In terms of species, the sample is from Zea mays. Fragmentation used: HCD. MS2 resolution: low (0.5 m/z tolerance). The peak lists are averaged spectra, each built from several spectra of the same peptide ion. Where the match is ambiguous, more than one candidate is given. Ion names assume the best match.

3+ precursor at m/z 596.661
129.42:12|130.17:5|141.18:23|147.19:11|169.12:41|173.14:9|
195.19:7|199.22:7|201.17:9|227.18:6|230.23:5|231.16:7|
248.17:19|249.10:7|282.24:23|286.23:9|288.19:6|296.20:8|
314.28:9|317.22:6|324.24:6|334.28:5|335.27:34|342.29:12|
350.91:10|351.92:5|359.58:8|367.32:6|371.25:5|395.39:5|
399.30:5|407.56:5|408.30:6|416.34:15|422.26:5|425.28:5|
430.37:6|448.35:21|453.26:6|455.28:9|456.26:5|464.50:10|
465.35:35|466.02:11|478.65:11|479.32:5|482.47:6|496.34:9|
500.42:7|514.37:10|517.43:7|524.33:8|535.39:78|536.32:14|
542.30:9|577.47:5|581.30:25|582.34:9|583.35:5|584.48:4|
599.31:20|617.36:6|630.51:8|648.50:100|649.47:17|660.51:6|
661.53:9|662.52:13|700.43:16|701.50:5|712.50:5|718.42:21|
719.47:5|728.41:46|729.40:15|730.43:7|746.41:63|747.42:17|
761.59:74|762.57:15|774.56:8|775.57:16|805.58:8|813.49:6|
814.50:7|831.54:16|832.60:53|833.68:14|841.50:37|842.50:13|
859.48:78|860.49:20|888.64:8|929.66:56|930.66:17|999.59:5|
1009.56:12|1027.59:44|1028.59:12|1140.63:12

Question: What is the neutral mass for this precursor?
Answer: A neutral mass of 1786.961 Da follows from (m/z − 1.00728) × 3.

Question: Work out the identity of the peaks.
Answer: {"147.19": "y1", "248.17": "y2", "335.27": "y3", "448.35": "y4", "535.39": "y5", "648.50": "y6", "761.59": "y7", "832.60": "y8", "929.66": "y9", "465.35": "y9++", "542.30": "b4", "599.31": "b5", "746.41": "b6", "859.48": "b7", "1027.59": "b9", "514.37": "b9++", "1140.63": "b10", "230.23": "y2-H2O", "317.22": "y3-H2O", "517.43": "y5-H2O", "524.33": "b4-H2O", "581.30": "b5-H2O", "728.41": "b6-H2O", "841.50": "b7-H2O", "1009.56": "b9-H2O", "831.54": "a7", "718.42": "a6 or b13-H2O++", "536.32": "y5 M+1", "649.47": "y6 M+1", "747.42": "b6 M+1", "762.57": "y7 M+1", "833.68": "y8 M+1", "860.49": "b7 M+1", "930.66": "y9 M+1", "1028.59": "b9 M+1"}

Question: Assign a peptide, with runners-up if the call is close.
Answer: EFQHGFLPAILSLSTK - near certain, 99%

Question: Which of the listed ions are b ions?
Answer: b4, b5, b6, b7, b9 and b10.

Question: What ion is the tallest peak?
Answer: What appears at m/z 648.50 is y6, namely the last 6 residues (LSLSTK), charge 1+.

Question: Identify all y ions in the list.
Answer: y1, y2, y3, y4, y5, y6, y7, y8 and y9.

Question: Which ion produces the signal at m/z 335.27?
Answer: m/z 335.27 is due to y3, that is, the last 3 residues (STK), charge 1+.